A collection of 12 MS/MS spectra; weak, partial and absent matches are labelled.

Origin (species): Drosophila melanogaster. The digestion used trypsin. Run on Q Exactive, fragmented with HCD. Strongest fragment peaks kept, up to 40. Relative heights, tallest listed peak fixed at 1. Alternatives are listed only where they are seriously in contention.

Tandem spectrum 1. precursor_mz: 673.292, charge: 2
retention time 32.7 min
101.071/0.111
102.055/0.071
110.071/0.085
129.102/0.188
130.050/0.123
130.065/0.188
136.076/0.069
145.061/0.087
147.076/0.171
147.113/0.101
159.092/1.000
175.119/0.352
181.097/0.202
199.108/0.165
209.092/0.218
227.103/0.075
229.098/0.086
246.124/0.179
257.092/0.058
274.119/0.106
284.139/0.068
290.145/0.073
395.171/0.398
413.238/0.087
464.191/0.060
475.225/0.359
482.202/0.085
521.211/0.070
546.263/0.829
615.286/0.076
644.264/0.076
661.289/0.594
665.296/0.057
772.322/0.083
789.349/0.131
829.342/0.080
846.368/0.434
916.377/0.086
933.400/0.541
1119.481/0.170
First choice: EPWSGQN(deam)AGQDR
Match confidence: very strong
Calculated mass: 1344.5695 Da; Backbone bonds with an ion: 9 of 11; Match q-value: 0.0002; Source protein: Protein lingerer (lig, Q86S05); Protein's organism: Drosophila melanogaster
Fragment matches:
101.071/0.111 Imm-Q
102.055/0.071 a1
110.071/0.085 ?
129.102/0.188 ?
130.050/0.123 ?
130.065/0.188 ?
136.076/0.069 ?
145.061/0.087 int. SG
147.076/0.171 ?
147.113/0.101 ?
159.092/1.000 Imm-W
175.119/0.352 y1
181.097/0.202 ?
199.108/0.165 a2
209.092/0.218 b2-18
227.103/0.075 b2
229.098/0.086 ?
246.124/0.179 int. WS-28
257.092/0.058 ?
274.119/0.106 int. WS
284.139/0.068 int. PW
290.145/0.073 y2
395.171/0.398 ?
413.238/0.087 ?
464.191/0.060 ?
475.225/0.359 y4
482.202/0.085 b4-18
521.211/0.070 ?
546.263/0.829 y5
615.286/0.076 ?
644.264/0.076 y6-17
661.289/0.594 y6
665.296/0.057 ?
772.322/0.083 y7-17
789.349/0.131 y7
829.342/0.080 y8-17
846.368/0.434 y8
916.377/0.086 y9-17
933.400/0.541 y9
1119.481/0.170 y10

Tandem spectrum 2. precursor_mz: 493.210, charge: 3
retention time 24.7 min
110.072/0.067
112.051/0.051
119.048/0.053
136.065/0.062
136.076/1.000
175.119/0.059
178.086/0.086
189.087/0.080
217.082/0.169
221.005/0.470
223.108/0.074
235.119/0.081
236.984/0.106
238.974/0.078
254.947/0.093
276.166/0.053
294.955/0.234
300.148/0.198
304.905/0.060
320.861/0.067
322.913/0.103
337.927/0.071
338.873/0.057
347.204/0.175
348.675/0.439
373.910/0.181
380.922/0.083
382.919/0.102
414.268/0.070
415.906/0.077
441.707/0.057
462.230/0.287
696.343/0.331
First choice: YSETDADPHN(deam)ATR
Match confidence: very strong
Calculated mass: 1476.6117 Da; Backbone bonds with an ion: 7 of 12; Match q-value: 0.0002
Fragment matches:
110.072/0.067 Imm-H
112.051/0.051 ?
119.048/0.053 ?
136.065/0.062 ?
136.076/1.000 Imm-Y
175.119/0.059 y1
178.086/0.086 ?
189.087/0.080 int. SE-28
217.082/0.169 int. SE
221.005/0.470 ?
223.108/0.074 a2
235.119/0.081 int. PH
236.984/0.106 ?
238.974/0.078 ?
254.947/0.093 ?
276.166/0.053 y2
294.955/0.234 ?
300.148/0.198 y5(2+)
304.905/0.060 ?
320.861/0.067 ?
322.913/0.103 ?
337.927/0.071 ?
338.873/0.057 ?
347.204/0.175 y3
348.675/0.439 y6(2+)
373.910/0.181 ?
380.922/0.083 ?
382.919/0.102 ?
414.268/0.070 ?
415.906/0.077 ?
441.707/0.057 y8(2+)
462.230/0.287 y4
696.343/0.331 y6

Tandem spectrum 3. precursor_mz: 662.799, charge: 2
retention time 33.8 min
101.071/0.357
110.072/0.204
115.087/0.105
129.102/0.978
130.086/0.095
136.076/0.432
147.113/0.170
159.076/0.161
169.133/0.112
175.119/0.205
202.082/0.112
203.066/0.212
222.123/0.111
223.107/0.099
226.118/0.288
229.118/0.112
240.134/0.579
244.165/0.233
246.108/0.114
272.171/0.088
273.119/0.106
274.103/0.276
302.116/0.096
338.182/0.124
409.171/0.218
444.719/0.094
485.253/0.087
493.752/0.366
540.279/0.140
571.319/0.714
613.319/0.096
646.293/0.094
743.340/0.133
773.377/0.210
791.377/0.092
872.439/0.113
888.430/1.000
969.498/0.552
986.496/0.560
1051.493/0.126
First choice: SN(deam)AYPQPNNYR
Match confidence: very strong
Calculated mass: 1323.5844 Da; Backbone bonds with an ion: 6 of 10; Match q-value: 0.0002
Fragment matches:
101.071/0.357 Imm-Q
110.072/0.204 ?
115.087/0.105 ?
129.102/0.978 ?
130.086/0.095 ?
136.076/0.432 Imm-Y
147.113/0.170 ?
159.076/0.161 ?
169.133/0.112 ?
175.119/0.205 y1
202.082/0.112 ?
203.066/0.212 b2
222.123/0.111 ?
223.107/0.099 ?
226.118/0.288 ?
229.118/0.112 ?
240.134/0.579 ?
244.165/0.233 ?
246.108/0.114 a3
272.171/0.088 ?
273.119/0.106 ?
274.103/0.276 b3
302.116/0.096 ?
338.182/0.124 y2
409.171/0.218 ?
444.719/0.094 y7(2+)
485.253/0.087 ?
493.752/0.366 ?
540.279/0.140 ?
571.319/0.714 ?
613.319/0.096 ?
646.293/0.094 y5-17
743.340/0.133 ?
773.377/0.210 ?
791.377/0.092 y6
872.439/0.113 ?
888.430/1.000 y7
969.498/0.552 ?
986.496/0.560 ?
1051.493/0.126 y8

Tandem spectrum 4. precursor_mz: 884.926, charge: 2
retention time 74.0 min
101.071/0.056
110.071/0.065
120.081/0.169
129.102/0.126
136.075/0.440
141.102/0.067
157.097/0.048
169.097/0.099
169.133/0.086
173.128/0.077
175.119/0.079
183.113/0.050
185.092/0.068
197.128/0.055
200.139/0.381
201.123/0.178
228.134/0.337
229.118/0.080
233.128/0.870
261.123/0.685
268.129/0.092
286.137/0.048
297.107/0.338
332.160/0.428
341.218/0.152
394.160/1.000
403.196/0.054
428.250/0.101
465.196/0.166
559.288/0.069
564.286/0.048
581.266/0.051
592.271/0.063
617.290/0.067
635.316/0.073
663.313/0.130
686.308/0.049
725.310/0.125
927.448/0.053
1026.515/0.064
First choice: NILSPSTPYAPYAPYD
Match confidence: strong
Calculated mass: 1767.8356 Da; Backbone bonds with an ion: 7 of 15; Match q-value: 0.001
Fragment matches:
101.071/0.056 ?
110.071/0.065 ?
120.081/0.169 ?
129.102/0.126 ?
136.075/0.440 Imm-Y
141.102/0.067 int. AP-28
157.097/0.048 int. SP-28
169.097/0.099 int. AP
169.133/0.086 ?
173.128/0.077 int. LS-28
175.119/0.079 ?
183.113/0.050 int. LS-18
185.092/0.068 int. SP
197.128/0.055 ?
200.139/0.381 a2
201.123/0.178 int. LS
228.134/0.337 b2
229.118/0.080 ?
233.128/0.870 int. PY-28
261.123/0.685 int. PY
268.129/0.092 int. PST-18
286.137/0.048 int. PST
297.107/0.338 y2
332.160/0.428 int. PYA
341.218/0.152 b3
394.160/1.000 y3
403.196/0.054 int. APYA
428.250/0.101 b4
465.196/0.166 y4
559.288/0.069 ?
564.286/0.048 ?
581.266/0.051 ?
592.271/0.063 int. PYAPY
617.290/0.067 int. PSTPYA
635.316/0.073 ?
663.313/0.130 int. PYAPYA
686.308/0.049 ?
725.310/0.125 y6
927.448/0.053 ?
1026.515/0.064 b10-18

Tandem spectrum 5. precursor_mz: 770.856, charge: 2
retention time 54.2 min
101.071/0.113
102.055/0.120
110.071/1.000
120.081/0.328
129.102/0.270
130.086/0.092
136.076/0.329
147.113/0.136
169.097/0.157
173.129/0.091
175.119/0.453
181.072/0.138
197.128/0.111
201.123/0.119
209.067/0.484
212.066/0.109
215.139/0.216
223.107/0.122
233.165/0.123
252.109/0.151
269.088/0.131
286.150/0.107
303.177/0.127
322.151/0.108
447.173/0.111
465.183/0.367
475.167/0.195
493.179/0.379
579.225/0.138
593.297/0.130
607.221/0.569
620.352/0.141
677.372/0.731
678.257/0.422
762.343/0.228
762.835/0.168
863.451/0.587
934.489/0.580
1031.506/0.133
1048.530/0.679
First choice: N(-nh3)NGSHNAWGGFIQR
Match confidence: very weak
Alternative assignments: NN(-nh3)GSHNAWGGFIQR (very weak)
Fragment matches for the first candidate:
101.071/0.113 Imm-Q
102.055/0.120 ?
110.071/1.000 Imm-H
120.081/0.328 Imm-F
129.102/0.270 ?
130.086/0.092 ?
136.076/0.329 ?
147.113/0.136 ?
169.097/0.157 ?
173.129/0.091 ?
175.119/0.453 y1
181.072/0.138 ?
197.128/0.111 ?
201.123/0.119 ?
209.067/0.484 ?
212.066/0.109 b2
215.139/0.216 ?
223.107/0.122 ?
233.165/0.123 ?
252.109/0.151 int. HN
269.088/0.131 b3
286.150/0.107 y2-17
303.177/0.127 y2
322.151/0.108 ?
447.173/0.111 ?
465.183/0.367 a5
475.167/0.195 b5-18
493.179/0.379 b5
579.225/0.138 a6
593.297/0.130 y10(2+)
607.221/0.569 b6
620.352/0.141 y5
677.372/0.731 y6
678.257/0.422 b7
762.343/0.228 precursor-17(2+)
762.835/0.168 ?
863.451/0.587 y7
934.489/0.580 y8
1031.506/0.133 y9-17
1048.530/0.679 y9

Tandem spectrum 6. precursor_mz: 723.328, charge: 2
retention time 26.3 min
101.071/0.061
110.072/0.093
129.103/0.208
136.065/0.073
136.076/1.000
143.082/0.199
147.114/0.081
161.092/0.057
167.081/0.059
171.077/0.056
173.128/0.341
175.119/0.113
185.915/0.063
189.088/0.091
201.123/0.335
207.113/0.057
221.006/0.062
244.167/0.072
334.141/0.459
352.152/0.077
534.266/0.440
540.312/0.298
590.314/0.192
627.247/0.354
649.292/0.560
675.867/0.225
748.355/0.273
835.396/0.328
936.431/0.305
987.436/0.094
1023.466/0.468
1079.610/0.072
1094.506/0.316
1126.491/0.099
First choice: STYASTSVN(deam)ANSSR
Match confidence: strong
Calculated mass: 1444.6430 Da; Backbone bonds with an ion: 9 of 13; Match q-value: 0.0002; Source protein: Kinesin-like protein subito (sub, Q9V877); Protein's organism: Drosophila melanogaster
Fragment matches:
101.071/0.061 ?
110.072/0.093 ?
129.103/0.208 ?
136.065/0.073 ?
136.076/1.000 Imm-Y
143.082/0.199 ?
147.114/0.081 ?
161.092/0.057 a2
167.081/0.059 ?
171.077/0.056 b2-18
173.128/0.341 ?
175.119/0.113 y1
185.915/0.063 ?
189.088/0.091 b2
201.123/0.335 ?
207.113/0.057 ?
221.006/0.062 ?
244.167/0.072 ?
334.141/0.459 b3-18
352.152/0.077 b3
534.266/0.440 y5
540.312/0.298 ?
590.314/0.192 ?
627.247/0.354 ?
649.292/0.560 y6
675.867/0.225 ?
748.355/0.273 y7
835.396/0.328 y8
936.431/0.305 y9
987.436/0.094 ?
1023.466/0.468 y10
1079.610/0.072 ?
1094.506/0.316 y11
1126.491/0.099 ?

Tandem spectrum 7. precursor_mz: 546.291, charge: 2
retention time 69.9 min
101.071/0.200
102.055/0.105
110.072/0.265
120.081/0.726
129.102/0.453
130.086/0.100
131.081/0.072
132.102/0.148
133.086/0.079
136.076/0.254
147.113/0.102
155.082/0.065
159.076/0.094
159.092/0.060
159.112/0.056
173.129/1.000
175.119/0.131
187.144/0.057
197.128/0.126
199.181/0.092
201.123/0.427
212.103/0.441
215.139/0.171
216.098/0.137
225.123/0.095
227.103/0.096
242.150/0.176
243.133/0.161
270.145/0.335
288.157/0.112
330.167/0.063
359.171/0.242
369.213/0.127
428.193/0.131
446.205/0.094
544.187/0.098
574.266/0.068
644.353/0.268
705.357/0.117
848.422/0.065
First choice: TVSVPNFSQI
Match confidence: moderate
Fragment matches:
101.071/0.200 Imm-Q
102.055/0.105 ?
110.072/0.265 ?
120.081/0.726 Imm-F
129.102/0.453 ?
130.086/0.100 ?
131.081/0.072 ?
132.102/0.148 y1
133.086/0.079 ?
136.076/0.254 ?
147.113/0.102 ?
155.082/0.065 ?
159.076/0.094 ?
159.092/0.060 ?
159.112/0.056 ?
173.129/1.000 a2
175.119/0.131 ?
187.144/0.057 ?
197.128/0.126 int. VP
199.181/0.092 ?
201.123/0.427 b2
212.103/0.441 int. PN
215.139/0.171 ?
216.098/0.137 int. SQ
225.123/0.095 ?
227.103/0.096 ?
242.150/0.176 y2-18
243.133/0.161 y2-17
270.145/0.335 b3-18
288.157/0.112 b3
330.167/0.063 y3-17
359.171/0.242 int. PNF
369.213/0.127 b4-18
428.193/0.131 ?
446.205/0.094 int. PNFS
544.187/0.098 ?
574.266/0.068 int. PNFSQ
644.353/0.268 ?
705.357/0.117 y6
848.422/0.065 ?

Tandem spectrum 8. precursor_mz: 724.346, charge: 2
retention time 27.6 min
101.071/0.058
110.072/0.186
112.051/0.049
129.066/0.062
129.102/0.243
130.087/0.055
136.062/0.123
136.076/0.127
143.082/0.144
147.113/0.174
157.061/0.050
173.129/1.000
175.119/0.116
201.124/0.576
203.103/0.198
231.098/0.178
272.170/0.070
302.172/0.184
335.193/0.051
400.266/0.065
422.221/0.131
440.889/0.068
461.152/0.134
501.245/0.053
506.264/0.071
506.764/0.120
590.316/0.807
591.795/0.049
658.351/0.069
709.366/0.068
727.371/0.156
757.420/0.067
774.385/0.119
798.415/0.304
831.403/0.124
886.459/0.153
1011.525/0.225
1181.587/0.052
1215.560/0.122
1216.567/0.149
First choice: TEDDVEVEEKPR as its M+2 isotope
Match confidence: very strong
Calculated mass: 1444.6682 Da; Backbone bonds with an ion: 8 of 11; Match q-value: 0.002; Source protein: Very-long-chain (3R)-3-hydroxyacyl-CoA dehydratase (Hacd2, Q8SYI0); Protein's organism: Drosophila melanogaster
Fragment matches:
101.071/0.058 ?
110.072/0.186 ?
112.051/0.049 ?
129.066/0.062 ?
129.102/0.243 ?
130.087/0.055 ?
136.062/0.123 ?
136.076/0.127 ?
143.082/0.144 ?
147.113/0.174 ?
157.061/0.050 ?
173.129/1.000 ?
175.119/0.116 y1
201.124/0.576 ?
203.103/0.198 a2
231.098/0.178 b2
272.170/0.070 y2
302.172/0.184 ?
335.193/0.051 ?
400.266/0.065 y3
422.221/0.131 ?
440.889/0.068 ?
461.152/0.134 b4
501.245/0.053 ?
506.264/0.071 ?
506.764/0.120 ?
590.316/0.807 ?
591.795/0.049 ?
658.351/0.069 y5
709.366/0.068 ?
727.371/0.156 ?
757.420/0.067 y6
774.385/0.119 ?
798.415/0.304 ?
831.403/0.124 ?
886.459/0.153 y7
1011.525/0.225 ?
1181.587/0.052 ?
1215.560/0.122 ?
1216.567/0.149 ?

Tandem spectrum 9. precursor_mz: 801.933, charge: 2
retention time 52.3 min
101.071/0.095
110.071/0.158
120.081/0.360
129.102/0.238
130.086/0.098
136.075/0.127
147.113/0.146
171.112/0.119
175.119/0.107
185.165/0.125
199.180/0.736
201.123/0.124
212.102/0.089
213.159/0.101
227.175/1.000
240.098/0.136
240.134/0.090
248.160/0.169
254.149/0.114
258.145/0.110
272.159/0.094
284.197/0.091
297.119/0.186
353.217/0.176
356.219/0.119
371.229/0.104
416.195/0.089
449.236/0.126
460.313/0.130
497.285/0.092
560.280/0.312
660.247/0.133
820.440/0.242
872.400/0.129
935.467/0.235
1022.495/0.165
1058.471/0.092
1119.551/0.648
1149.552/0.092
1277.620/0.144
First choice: ILVGTPSN(deam)SSADLVTK
Match confidence: very strong
Calculated mass: 1601.8512 Da; Backbone bonds with an ion: 9 of 15; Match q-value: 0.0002
Fragment matches:
101.071/0.095 ?
110.071/0.158 ?
120.081/0.360 ?
129.102/0.238 y1-18
130.086/0.098 y1-17
136.075/0.127 ?
147.113/0.146 y1
171.112/0.119 ?
175.119/0.107 ?
185.165/0.125 int. LV-28
199.180/0.736 a2
201.123/0.124 int. VT
212.102/0.089 ?
213.159/0.101 int. LV
227.175/1.000 b2
240.098/0.136 ?
240.134/0.090 int. VGT-18
248.160/0.169 y2
254.149/0.114 ?
258.145/0.110 int. VGT
272.159/0.094 ?
284.197/0.091 ?
297.119/0.186 ?
353.217/0.176 ?
356.219/0.119 ?
371.229/0.104 int. LVGT
416.195/0.089 ?
449.236/0.126 ?
460.313/0.130 y4
497.285/0.092 ?
560.280/0.312 y11(2+)
660.247/0.133 ?
820.440/0.242 y8
872.400/0.129 ?
935.467/0.235 y9
1022.495/0.165 y10
1058.471/0.092 ?
1119.551/0.648 y11
1149.552/0.092 ?
1277.620/0.144 y13

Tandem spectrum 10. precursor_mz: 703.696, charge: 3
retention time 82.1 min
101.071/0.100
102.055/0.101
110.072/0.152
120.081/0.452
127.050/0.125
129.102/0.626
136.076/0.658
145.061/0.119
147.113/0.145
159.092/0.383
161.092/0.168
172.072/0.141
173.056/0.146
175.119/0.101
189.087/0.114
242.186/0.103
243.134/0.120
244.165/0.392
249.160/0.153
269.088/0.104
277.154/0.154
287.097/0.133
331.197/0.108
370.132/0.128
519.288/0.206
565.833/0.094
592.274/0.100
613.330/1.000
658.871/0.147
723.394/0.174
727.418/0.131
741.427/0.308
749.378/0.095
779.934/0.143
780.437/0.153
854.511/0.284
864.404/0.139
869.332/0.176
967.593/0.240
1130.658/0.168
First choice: YLHSLLIQFEDTEGSSIR as its M+1 isotope
Match confidence: strong
Calculated mass: 2107.0586 Da; Backbone bonds with an ion: 6 of 17; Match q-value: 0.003; Source protein: Nuclear pore complex protein Nup98-Nup96 (Nup98-96, Q9VCH5); Protein's organism: Drosophila melanogaster
Fragment matches:
101.071/0.100 Imm-Q
102.055/0.101 Imm-E
110.072/0.152 Imm-H
120.081/0.452 Imm-F
127.050/0.125 ?
129.102/0.626 ?
136.076/0.658 Imm-Y
145.061/0.119 ?
147.113/0.145 ?
159.092/0.383 ?
161.092/0.168 ?
172.072/0.141 ?
173.056/0.146 ?
175.119/0.101 y1
189.087/0.114 ?
242.186/0.103 ?
243.134/0.120 ?
244.165/0.392 ?
249.160/0.153 a2
269.088/0.104 ?
277.154/0.154 b2
287.097/0.133 ?
331.197/0.108 ?
370.132/0.128 ?
519.288/0.206 y5
565.833/0.094 ?
592.274/0.100 ?
613.330/1.000 ?
658.871/0.147 ?
723.394/0.174 ?
727.418/0.131 b6
741.427/0.308 ?
749.378/0.095 y7
779.934/0.143 ?
780.437/0.153 ?
854.511/0.284 ?
864.404/0.139 y8
869.332/0.176 ?
967.593/0.240 ?
1130.658/0.168 ?

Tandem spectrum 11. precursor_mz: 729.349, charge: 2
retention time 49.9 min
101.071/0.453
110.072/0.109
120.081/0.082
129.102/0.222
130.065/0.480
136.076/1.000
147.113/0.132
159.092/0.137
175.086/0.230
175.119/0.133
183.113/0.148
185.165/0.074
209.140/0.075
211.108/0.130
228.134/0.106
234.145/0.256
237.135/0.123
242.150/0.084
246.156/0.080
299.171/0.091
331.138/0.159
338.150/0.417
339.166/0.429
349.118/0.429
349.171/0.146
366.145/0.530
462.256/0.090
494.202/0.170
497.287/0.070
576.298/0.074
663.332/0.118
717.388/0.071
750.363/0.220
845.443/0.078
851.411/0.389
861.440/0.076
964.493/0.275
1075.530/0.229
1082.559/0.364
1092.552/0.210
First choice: YW(ox)QLTSSNLDSK
Match confidence: moderate
Fragment matches:
101.071/0.453 Imm-Q
110.072/0.109 ?
120.081/0.082 ?
129.102/0.222 y1-18
130.065/0.480 ?
136.076/1.000 Imm-Y
147.113/0.132 y1
159.092/0.137 Imm-W
175.086/0.230 ?
175.119/0.133 ?
183.113/0.148 ?
185.165/0.074 ?
209.140/0.075 ?
211.108/0.130 ?
228.134/0.106 int. NL
234.145/0.256 y2
237.135/0.123 ?
242.150/0.084 int. QL
246.156/0.080 ?
299.171/0.091 ?
331.138/0.159 int. W(ox)Q
338.150/0.417 a2
339.166/0.429 ?
349.118/0.429 ?
349.171/0.146 y3
366.145/0.530 b2
462.256/0.090 y4
494.202/0.170 b3
497.287/0.070 ?
576.298/0.074 y5
663.332/0.118 y6
717.388/0.071 ?
750.363/0.220 y7
845.443/0.078 ?
851.411/0.389 y8
861.440/0.076 ?
964.493/0.275 y9
1075.530/0.229 y10-17
1082.559/0.364 ?
1092.552/0.210 y10

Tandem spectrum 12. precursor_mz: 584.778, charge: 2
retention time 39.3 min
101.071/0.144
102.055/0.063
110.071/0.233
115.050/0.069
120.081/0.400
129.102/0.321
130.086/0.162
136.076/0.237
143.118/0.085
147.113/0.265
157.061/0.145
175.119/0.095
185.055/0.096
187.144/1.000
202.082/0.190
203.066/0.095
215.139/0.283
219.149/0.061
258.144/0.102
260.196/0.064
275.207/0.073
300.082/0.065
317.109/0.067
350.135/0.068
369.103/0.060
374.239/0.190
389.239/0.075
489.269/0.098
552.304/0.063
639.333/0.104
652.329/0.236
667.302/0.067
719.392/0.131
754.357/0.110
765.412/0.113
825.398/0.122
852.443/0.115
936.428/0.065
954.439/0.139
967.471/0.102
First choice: SNDSLYN(deam)GGLK
Match confidence: very strong
Calculated mass: 1167.5408 Da; Backbone bonds with an ion: 8 of 10; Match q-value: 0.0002
Fragment matches:
101.071/0.144 ?
102.055/0.063 ?
110.071/0.233 ?
115.050/0.069 ?
120.081/0.400 ?
129.102/0.321 y1-18
130.086/0.162 y1-17
136.076/0.237 Imm-Y
143.118/0.085 ?
147.113/0.265 y1
157.061/0.145 ?
175.119/0.095 ?
185.055/0.096 b2-17
187.144/1.000 ?
202.082/0.190 b2
203.066/0.095 ?
215.139/0.283 ?
219.149/0.061 ?
258.144/0.102 ?
260.196/0.064 y2
275.207/0.073 ?
300.082/0.065 b3-17
317.109/0.067 b3
350.135/0.068 ?
369.103/0.060 ?
374.239/0.190 y4
389.239/0.075 ?
489.269/0.098 y5
552.304/0.063 ?
639.333/0.104 ?
652.329/0.236 y6
667.302/0.067 ?
719.392/0.131 ?
754.357/0.110 ?
765.412/0.113 y7
825.398/0.122 ?
852.443/0.115 y8
936.428/0.065 ?
954.439/0.139 ?
967.471/0.102 y9